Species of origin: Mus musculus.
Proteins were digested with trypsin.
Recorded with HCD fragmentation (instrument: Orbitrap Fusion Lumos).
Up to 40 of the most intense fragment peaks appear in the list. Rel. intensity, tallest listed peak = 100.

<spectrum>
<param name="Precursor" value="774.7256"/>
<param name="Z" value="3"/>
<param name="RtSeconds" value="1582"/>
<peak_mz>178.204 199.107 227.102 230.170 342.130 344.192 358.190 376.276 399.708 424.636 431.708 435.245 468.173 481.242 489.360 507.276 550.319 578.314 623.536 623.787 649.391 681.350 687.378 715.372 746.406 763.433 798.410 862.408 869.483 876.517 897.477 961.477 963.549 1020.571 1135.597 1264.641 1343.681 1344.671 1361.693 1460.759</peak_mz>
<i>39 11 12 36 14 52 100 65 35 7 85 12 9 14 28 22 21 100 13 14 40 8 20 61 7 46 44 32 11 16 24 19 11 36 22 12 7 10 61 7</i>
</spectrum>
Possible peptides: {"[+229.1629]-YNAHM[+15.9949]VPEDGSLNC[+57.0215]LK[+229.1629]": 0.99}
Molecular formula: C94[13C]8H162N24[15N]2O31S2 | Monoisotopic mass: 2321.1550 Da | Bonds covered: 14 of 15 | Observed mass: 2321.155 Da | Order not shown by the fragments: Y1-N2
Ions assigned: 376.28 y1; 489.36 y2; 649.39 y3; 763.43 y4; 876.52 y5; 963.55 y6; 1020.57 y7; 1135.60 y8; 1264.64 y9; 1361.69 y10; 681.35 y10^2+; 1460.76 y11; 507.28 b2; 578.31 b3; 715.37 b4; 358.19 b4^2+; 862.41 b5; 431.71 b5^2+; 961.48 b6; 481.24 b6^2+; 746.41 y4-17; 1343.68 y10-18; 1344.67 y10-17; 798.41 b5-64; 897.48 b6-64; 550.32 a3; 687.38 a4; 199.11 int. PE-28; 227.10 int. PE; 342.13 int. PED; 230.17 whole tag